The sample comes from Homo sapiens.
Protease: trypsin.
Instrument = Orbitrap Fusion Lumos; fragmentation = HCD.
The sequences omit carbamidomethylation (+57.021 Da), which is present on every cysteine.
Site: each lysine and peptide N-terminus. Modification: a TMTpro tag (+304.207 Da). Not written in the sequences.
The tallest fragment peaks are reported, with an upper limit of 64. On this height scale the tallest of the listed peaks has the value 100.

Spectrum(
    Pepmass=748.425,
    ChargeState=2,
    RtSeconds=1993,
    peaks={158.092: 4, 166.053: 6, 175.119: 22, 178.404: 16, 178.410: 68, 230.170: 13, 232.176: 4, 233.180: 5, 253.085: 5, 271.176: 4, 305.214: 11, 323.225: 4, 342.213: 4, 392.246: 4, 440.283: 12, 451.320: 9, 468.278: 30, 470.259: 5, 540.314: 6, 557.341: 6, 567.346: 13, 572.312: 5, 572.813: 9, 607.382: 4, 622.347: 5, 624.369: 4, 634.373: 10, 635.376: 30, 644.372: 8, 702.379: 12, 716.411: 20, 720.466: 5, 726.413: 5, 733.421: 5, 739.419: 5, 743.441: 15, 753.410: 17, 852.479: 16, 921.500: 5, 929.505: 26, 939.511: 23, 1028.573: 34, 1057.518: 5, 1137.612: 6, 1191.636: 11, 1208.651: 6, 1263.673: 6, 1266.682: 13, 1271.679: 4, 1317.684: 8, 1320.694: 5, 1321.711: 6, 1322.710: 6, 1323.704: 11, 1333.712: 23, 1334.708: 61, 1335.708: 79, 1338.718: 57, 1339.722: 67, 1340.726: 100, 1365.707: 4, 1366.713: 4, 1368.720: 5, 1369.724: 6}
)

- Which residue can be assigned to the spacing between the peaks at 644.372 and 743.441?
  It works out to 99.069, which fits valine (V) (residue mass 99.068).

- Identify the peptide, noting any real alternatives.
  YVGEVSPTALR, probability 0.99

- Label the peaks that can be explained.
  m/z 158.092: y1-NH3
m/z 175.119: y1
m/z 271.176: y2-NH3
m/z 305.214: tag ion
m/z 342.213: y3-NH3
m/z 440.283: a1
m/z 468.278: b1
m/z 540.314: y5-NH3
m/z 557.341: y5
m/z 567.346: b2
m/z 624.369: b3
m/z 644.372: y6
m/z 726.413: y7-NH3
m/z 739.419: prec-H2O^2+
m/z 743.441: y7
m/z 753.410: b4
m/z 852.479: b5
m/z 921.500: b6-H2O
m/z 929.505: y9
m/z 939.511: b6
m/z 1028.573: y10
m/z 1137.612: b8
m/z 1208.651: b9